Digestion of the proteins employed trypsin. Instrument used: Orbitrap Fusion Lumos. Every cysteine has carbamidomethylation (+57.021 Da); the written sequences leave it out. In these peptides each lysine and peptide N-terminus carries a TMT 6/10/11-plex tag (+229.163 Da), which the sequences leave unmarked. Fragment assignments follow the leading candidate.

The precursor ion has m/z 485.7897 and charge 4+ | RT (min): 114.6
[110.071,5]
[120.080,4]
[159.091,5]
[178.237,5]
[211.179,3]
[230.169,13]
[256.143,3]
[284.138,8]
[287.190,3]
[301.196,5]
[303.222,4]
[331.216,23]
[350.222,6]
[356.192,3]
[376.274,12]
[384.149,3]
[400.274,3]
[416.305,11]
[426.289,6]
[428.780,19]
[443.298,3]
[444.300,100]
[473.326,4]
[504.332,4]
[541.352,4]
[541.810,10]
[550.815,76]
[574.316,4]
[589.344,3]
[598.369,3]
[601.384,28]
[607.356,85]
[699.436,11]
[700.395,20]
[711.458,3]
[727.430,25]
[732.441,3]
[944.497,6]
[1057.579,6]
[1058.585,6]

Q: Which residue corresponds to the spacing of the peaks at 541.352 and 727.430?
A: The residue matching the gap of 186.078 is tryptophan (W), residue mass 186.079.

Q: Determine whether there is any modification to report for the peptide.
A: None to report.

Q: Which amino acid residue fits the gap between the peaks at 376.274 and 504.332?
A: Observed difference: 128.058. Matching residue: glutamine (Q). Residue mass: 128.059.

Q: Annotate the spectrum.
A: y1 at 376.274, y2 at 504.332, y3 at 601.384, y3++ at 301.196, y5++ at 428.780, y7++ at 550.815, y8++ at 607.356, y9++ at 700.395, b1 at 331.216, b2 at 444.300, b3 at 541.352, b4 at 727.430, y7-H2O++ at 541.810, b2-H2O at 426.289, a1 at 303.222, a2 at 416.305, a4 at 699.436, int(PW-CO) at 256.143, int(PW) at 284.138, imm(W) at 159.091, tag ion at 230.169

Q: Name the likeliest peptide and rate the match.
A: TIPWLEDRVPQK
Assignment confidence: confident
Could also be: none in contention